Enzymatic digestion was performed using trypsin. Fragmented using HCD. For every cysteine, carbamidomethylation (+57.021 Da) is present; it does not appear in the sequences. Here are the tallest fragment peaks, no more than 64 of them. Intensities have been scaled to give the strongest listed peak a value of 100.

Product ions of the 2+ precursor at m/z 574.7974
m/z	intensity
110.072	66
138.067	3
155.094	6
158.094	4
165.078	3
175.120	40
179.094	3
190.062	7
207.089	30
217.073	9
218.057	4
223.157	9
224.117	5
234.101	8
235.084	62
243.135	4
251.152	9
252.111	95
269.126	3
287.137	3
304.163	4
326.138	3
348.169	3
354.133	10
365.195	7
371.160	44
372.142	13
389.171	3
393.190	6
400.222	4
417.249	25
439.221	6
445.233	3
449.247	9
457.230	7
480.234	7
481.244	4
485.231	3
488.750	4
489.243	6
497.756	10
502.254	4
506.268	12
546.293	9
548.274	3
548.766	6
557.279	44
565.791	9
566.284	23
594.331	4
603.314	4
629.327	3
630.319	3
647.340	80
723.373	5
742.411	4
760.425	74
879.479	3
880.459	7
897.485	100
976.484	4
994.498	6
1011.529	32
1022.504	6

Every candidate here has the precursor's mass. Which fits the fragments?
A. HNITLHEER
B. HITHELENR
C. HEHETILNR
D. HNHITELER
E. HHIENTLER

Which one? D, HNHITELER.

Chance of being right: 0.99
Peaks accounted for: 110.072 (imm. H), 158.094 (y1-17), 175.120 (y1), 223.157 (HI-28 internal), 224.117 (a2), 234.101 (b2-18), 235.084 (b2-17), 243.135 (EL internal), 251.152 (HI internal), 252.111 (b2), 287.137 (y2-17), 304.163 (y2), 365.195 (NHI internal), 371.160 (b3-18), 372.142 (b3-17), 389.171 (b3), 400.222 (y3-17), 417.249 (y3), 449.247 (y7^2), 481.244 (HITE internal), 485.231 (b4-17), 497.756 (y8-17^2), 502.254 (b4), 506.268 (y8^2), 546.293 (y4), 565.791 (precursor-18^2), 566.284 (precursor-17^2), 629.327 (y5-18), 630.319 (y5-17), 647.340 (y5), 742.411 (y6-18), 760.425 (y6), 879.479 (y7-18), 880.459 (y7-17), 897.485 (y7), 994.498 (y8-17), 1011.529 (y8)